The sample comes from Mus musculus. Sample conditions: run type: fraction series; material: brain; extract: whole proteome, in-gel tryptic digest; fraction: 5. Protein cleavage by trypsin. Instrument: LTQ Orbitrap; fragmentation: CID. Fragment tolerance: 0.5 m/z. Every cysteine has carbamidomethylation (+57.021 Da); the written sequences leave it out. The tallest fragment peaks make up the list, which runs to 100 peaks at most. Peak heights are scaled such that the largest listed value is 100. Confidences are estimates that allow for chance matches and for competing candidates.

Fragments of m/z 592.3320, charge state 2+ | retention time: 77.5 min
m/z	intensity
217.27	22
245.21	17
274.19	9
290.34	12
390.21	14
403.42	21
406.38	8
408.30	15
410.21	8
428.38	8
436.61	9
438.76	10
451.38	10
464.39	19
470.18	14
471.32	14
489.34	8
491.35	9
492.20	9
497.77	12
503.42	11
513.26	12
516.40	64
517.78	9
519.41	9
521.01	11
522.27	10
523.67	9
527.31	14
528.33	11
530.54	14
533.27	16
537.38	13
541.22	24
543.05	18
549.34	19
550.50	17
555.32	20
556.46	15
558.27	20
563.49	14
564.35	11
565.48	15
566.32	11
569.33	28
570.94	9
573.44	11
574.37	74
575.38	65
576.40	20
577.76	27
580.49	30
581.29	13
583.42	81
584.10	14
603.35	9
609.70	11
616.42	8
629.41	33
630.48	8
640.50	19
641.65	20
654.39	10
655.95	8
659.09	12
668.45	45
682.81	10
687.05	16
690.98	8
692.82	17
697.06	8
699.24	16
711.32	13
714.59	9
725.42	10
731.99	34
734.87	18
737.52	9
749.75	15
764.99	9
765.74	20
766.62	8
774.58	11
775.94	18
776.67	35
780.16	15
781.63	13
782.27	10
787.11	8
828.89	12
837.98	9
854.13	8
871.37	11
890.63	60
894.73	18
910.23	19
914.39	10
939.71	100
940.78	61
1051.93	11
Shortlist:
* MIYFLLLDR (0.99)
Modifications: none
Elemental formula: C57H90N12O13S
Theoretical neutral mass: 1182.6471 Da
Matched intensity: 32%
Bond coverage: 6 of 8
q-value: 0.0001
From protein: Serine/threonine-protein kinase BRSK2 (Brsk2, Q69Z98)
Position in protein: 333-341
Measured neutral mass: 1182.649 Da
Assignments:
y2	290.34
y3	403.42
y4	516.40
y5	629.41
y6	776.67
y7	939.71
b2	245.21
b3	408.30
b4	555.32
b5	668.45
b6	781.63
b7	894.73
b3-H2O	390.21
b4-H2O	537.38
a2	217.27
parent-H2O(2+)	583.42
y5 M+1	630.48
y7 M+1	940.78